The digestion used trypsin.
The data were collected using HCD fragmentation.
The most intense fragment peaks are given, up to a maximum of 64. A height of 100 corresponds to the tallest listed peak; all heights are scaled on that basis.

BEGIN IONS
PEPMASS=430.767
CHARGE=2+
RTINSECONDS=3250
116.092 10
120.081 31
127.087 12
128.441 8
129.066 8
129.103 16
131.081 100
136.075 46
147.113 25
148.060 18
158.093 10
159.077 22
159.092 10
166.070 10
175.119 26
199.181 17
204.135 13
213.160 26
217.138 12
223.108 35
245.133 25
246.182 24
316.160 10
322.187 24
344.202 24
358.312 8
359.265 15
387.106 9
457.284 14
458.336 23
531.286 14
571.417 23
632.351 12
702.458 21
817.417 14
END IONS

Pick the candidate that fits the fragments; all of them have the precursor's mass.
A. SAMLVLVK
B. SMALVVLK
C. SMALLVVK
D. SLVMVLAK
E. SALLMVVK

Result: A, SAMLVLVK. Count the b and y ions that match: 7 for A, 4 for B, 4 for C, 1 for D and 4 for E.

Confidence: firm, 99%
Annotated peaks: a2 (131.08), y1 (147.11), int(MLV) (344.20), y2 (246.18), y5 (571.42), y4 (458.34), b2 (159.08), y6 (702.46), y1-H2O (129.10), y3 (359.27), int(MLVL) (457.28)